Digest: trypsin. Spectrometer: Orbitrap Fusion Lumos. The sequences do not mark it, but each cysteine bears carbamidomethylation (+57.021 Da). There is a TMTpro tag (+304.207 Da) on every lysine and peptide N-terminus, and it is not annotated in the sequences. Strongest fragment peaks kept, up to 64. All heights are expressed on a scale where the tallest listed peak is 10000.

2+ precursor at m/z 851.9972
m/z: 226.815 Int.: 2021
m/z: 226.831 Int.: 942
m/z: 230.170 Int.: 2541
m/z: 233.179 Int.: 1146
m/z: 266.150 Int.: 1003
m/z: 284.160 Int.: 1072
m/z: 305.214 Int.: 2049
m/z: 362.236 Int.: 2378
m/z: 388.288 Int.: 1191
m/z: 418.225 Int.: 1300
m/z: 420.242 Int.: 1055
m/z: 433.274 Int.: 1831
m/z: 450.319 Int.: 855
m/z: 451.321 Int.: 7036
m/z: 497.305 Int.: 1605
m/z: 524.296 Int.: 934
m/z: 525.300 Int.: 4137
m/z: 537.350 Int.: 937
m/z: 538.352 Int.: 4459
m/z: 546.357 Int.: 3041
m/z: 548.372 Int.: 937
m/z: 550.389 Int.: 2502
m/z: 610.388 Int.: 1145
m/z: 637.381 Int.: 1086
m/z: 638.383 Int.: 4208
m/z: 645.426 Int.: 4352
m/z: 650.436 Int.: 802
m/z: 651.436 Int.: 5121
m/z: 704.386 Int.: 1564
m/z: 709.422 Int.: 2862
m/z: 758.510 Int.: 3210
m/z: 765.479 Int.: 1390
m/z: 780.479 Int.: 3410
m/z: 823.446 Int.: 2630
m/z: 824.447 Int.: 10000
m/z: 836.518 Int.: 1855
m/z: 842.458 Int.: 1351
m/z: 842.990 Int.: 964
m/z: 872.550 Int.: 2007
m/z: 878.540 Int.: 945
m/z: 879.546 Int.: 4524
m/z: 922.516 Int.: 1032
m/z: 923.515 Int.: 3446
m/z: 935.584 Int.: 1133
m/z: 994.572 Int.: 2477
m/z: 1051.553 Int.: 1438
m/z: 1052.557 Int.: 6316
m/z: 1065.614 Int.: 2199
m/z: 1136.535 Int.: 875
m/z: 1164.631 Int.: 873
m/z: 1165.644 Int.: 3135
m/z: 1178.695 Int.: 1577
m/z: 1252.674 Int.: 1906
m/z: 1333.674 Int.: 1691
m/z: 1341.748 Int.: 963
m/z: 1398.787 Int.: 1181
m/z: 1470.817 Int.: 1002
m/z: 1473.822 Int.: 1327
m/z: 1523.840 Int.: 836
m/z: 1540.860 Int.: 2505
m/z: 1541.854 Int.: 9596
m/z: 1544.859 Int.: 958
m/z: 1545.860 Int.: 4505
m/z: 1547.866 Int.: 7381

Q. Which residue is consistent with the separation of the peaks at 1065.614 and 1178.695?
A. Peak-to-peak difference 113.081; matches leucine or isoleucine (L/I), residue mass 113.084.

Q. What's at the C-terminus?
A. Lysine, symbol K.

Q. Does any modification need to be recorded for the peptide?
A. None.

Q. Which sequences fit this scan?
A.
#1 GYLADVELSK [99%]

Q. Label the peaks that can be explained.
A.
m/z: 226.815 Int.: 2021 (?)
m/z: 226.831 Int.: 942 (?)
m/z: 230.170 Int.: 2541 (?)
m/z: 233.179 Int.: 1146 (?)
m/z: 266.150 Int.: 1003 (?)
m/z: 284.160 Int.: 1072 (?)
m/z: 305.214 Int.: 2049 (intact tag)
m/z: 362.236 Int.: 2378 (b1)
m/z: 388.288 Int.: 1191 (?)
m/z: 418.225 Int.: 1300 (?)
m/z: 420.242 Int.: 1055 (?)
m/z: 433.274 Int.: 1831 (?)
m/z: 450.319 Int.: 855 (?)
m/z: 451.321 Int.: 7036 (y1)
m/z: 497.305 Int.: 1605 (a2)
m/z: 524.296 Int.: 934 (?)
m/z: 525.300 Int.: 4137 (b2)
m/z: 537.350 Int.: 937 (?)
m/z: 538.352 Int.: 4459 (y2)
m/z: 546.357 Int.: 3041 (?)
m/z: 548.372 Int.: 937 (?)
m/z: 550.389 Int.: 2502 (?)
m/z: 610.388 Int.: 1145 (a3)
m/z: 637.381 Int.: 1086 (?)
m/z: 638.383 Int.: 4208 (b3)
m/z: 645.426 Int.: 4352 (?)
m/z: 650.436 Int.: 802 (?)
m/z: 651.436 Int.: 5121 (y3)
m/z: 704.386 Int.: 1564 (?)
m/z: 709.422 Int.: 2862 (b4)
m/z: 758.510 Int.: 3210 (?)
m/z: 765.479 Int.: 1390 (?)
m/z: 780.479 Int.: 3410 (y4)
m/z: 823.446 Int.: 2630 (?)
m/z: 824.447 Int.: 10000 (b5)
m/z: 836.518 Int.: 1855 (?)
m/z: 842.458 Int.: 1351 (?)
m/z: 842.990 Int.: 964 (prec-H2O^2)
m/z: 872.550 Int.: 2007 (?)
m/z: 878.540 Int.: 945 (?)
m/z: 879.546 Int.: 4524 (y5)
m/z: 922.516 Int.: 1032 (?)
m/z: 923.515 Int.: 3446 (b6)
m/z: 935.584 Int.: 1133 (?)
m/z: 994.572 Int.: 2477 (y6)
m/z: 1051.553 Int.: 1438 (?)
m/z: 1052.557 Int.: 6316 (b7)
m/z: 1065.614 Int.: 2199 (y7)
m/z: 1136.535 Int.: 875 (?)
m/z: 1164.631 Int.: 873 (?)
m/z: 1165.644 Int.: 3135 (b8)
m/z: 1178.695 Int.: 1577 (y8)
m/z: 1252.674 Int.: 1906 (b9)
m/z: 1333.674 Int.: 1691 (?)
m/z: 1341.748 Int.: 963 (y9)
m/z: 1398.787 Int.: 1181 (?)
m/z: 1470.817 Int.: 1002 (?)
m/z: 1473.822 Int.: 1327 (?)
m/z: 1523.840 Int.: 836 (?)
m/z: 1540.860 Int.: 2505 (?)
m/z: 1541.854 Int.: 9596 (?)
m/z: 1544.859 Int.: 958 (?)
m/z: 1545.860 Int.: 4505 (?)
m/z: 1547.866 Int.: 7381 (?)

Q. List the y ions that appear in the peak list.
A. y1, y2, y3, y4, y5, y6, y7, y8 and y9.